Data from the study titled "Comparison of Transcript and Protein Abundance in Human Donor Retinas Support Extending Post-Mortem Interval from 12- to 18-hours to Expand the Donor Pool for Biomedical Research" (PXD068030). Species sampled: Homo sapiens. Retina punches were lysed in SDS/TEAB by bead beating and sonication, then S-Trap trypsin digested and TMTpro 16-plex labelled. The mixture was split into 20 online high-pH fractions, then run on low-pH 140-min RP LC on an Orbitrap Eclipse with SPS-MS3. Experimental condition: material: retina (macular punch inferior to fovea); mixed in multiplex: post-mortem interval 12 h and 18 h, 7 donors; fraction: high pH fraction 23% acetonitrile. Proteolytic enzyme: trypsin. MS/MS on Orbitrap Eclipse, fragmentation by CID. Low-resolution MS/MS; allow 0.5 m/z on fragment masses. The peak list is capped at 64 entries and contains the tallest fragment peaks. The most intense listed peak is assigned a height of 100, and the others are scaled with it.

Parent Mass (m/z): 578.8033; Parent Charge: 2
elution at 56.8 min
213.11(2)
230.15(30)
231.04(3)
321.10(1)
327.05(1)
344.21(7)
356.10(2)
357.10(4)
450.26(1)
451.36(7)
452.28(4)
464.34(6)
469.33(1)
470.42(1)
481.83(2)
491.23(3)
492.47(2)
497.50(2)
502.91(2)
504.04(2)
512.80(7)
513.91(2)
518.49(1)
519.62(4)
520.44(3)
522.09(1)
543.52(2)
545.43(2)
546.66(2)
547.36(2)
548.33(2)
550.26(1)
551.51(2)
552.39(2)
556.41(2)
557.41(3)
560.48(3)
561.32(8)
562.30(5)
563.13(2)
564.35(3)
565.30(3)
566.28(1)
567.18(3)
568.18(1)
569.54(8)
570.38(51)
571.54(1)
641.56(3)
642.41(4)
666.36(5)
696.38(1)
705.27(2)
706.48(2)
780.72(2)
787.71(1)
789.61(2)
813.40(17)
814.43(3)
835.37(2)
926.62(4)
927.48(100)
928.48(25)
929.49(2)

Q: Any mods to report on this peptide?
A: Yes, it carries a TMTpro tag on the N-terminus and oxidation on M1.

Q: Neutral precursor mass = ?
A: Multiplying (m/z − 1.00728) by 2 gives a neutral mass of 1155.592 Da.

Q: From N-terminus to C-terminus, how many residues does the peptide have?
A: 7 residues in total.

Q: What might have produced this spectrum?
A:
#1 (+304.21)-M(+15.99)LTFNPN: 98%

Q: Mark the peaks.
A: 230.15 -> y2, 344.21 -> y3, 491.23 -> y4, 705.27 -> y6, 452.28 -> b1, 565.30 -> b2, 666.36 -> b3, 813.40 -> b4, 927.48 -> b5, 213.11 -> y2-NH3, 814.43 -> b4 isotope, 928.48 -> b5 isotope